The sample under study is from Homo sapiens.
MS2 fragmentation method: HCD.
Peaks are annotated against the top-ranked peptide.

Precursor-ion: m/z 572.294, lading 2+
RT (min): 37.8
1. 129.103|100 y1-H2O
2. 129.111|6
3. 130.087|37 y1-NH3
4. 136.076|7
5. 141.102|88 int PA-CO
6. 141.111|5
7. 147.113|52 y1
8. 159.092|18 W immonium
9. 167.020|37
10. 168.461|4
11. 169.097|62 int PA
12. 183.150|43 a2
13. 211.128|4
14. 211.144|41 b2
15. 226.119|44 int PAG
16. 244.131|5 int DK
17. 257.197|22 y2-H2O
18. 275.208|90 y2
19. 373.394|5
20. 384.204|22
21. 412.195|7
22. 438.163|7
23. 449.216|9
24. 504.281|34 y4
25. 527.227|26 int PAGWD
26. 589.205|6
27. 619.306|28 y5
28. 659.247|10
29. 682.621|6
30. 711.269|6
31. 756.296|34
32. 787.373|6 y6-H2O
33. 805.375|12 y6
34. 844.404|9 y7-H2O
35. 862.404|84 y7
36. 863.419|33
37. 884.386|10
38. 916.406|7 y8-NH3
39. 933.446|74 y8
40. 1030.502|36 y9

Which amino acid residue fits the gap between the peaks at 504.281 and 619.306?
The observed gap, 115.025, agrees with the residue mass of aspartate (D), 115.027.

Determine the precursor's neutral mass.
(m/z − 1.00728) × 2 = 1142.573 Da.

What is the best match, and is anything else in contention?
#1 IPAGWDNDKK (prob. 99%)

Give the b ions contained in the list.
b2.